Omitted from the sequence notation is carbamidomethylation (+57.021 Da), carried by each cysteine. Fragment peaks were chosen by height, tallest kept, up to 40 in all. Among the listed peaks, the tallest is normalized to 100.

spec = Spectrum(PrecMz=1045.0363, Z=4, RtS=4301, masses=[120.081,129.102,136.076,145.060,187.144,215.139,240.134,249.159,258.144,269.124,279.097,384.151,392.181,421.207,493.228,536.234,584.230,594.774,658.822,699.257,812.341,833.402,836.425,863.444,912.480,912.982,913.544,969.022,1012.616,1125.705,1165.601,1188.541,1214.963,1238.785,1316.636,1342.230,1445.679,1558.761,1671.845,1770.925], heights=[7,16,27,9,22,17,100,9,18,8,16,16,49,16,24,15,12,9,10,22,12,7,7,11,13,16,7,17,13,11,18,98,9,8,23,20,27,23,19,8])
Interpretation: [Carbamyl]-TLYDFPGNDAEDLPFKKGEILVIIEKPEEQWWSAR
Chance of being right: 90%
Mods: carbamylation on the N-terminus
Chemical formula: C193H286N46O58
Error: +7.6 ppm
Explained intensity: 71%
Bonds covered: 13 of 34
Order not shown by the fragments: P6-L13, P14-L21, P27-E29, Q30-R35
Fragment ions:
240.134: b2-18
1188.541: y9
392.181: int(LYD)
136.076: imm Y
1445.679: y11
1558.761: y12
1316.636: y10
1342.230: y22(2+)
1671.845: y13
258.144: b2
1165.601: y30(3+)
384.151: int(PGND)
279.097: int(YD)
421.207: b3
536.234: b4
584.230: int(PGNDAE)
658.822: y10(2+)
594.774: y9(2+)
145.060: b1
269.124: int(PGN)
1770.925: y14
836.425: y13(2+)
833.402: y6
120.081: imm F

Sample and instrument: The sample was prepared from Homo sapiens. The sample: clinical group: histologically normal; time: fetal; material: testis; extract: basic reversed-phase peptide fractionation; method: basic reversed-phase fractionation, LTQ Orbitrap Elite; fraction: 23. Digestion of the proteins employed trypsin. Which fragmentation method? HCD.